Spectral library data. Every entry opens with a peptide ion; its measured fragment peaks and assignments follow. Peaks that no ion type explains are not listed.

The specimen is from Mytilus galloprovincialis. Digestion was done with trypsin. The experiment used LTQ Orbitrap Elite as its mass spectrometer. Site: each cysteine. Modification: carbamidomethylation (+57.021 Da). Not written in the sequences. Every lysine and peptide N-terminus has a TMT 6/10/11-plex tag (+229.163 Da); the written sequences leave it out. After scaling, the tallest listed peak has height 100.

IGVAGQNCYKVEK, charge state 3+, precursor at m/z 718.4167
m=230.170 i=100 = cleaved tag
m=315.260 i=19 = a1+
m=343.254 i=18 = b1+
m=376.276 i=16 = y1+
m=400.276 i=20 = b2+
m=471.350 i=13 = a3+
m=499.343 i=18 = b3+
m=505.318 i=17 = y2+
m=570.382 i=21 = b4+
m=604.385 i=18 = y3+
m=627.399 i=6 = b5+
m=755.458 i=10 = b6+
m=869.502 i=11 = b7+
m=961.639 i=6 = y4+
m=1192.591 i=5 = b9+
m=1398.774 i=9 = y7+
m=1583.841 i=11 = y9+
m=1654.883 i=19 = y10+
Probability correct: 0.99

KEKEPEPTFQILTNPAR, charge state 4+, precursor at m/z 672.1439
m=120.081 i=56 = Imm-F
m=175.119 i=28 = y1+
m=230.170 i=49 = cleaved tag
m=326.182 i=43 = y3-NH3+
m=343.207 i=23 = y3+
m=457.252 i=21 = y4+
m=558.299 i=90 = y5+
m=784.468 i=100 = y7+
m=895.503 i=18 = y8-NH3+
m=912.521 i=75 = y8+
m=1059.587 i=36 = y9+
m=1160.638 i=12 = y10+
m=1257.686 i=24 = y11+
Probability correct: 0.99

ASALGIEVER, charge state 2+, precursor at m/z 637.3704
m=175.119 i=82 = y1+
m=230.170 i=89 = cleaved tag
m=273.213 i=15 = a1+
m=300.156 i=12 = int GIE
m=301.207 i=20 = b1+
m=403.230 i=28 = y3+
m=459.277 i=26 = b3+
m=572.358 i=15 = b4+
m=629.383 i=100 = b5+
m=702.377 i=23 = y6+
m=714.469 i=14 = a6+
m=742.466 i=47 = b6+
m=815.465 i=16 = y7+
m=871.509 i=66 = b7+
m=886.508 i=25 = y8+
m=970.574 i=13 = b8+
m=973.536 i=50 = y9+
Probability correct: 0.99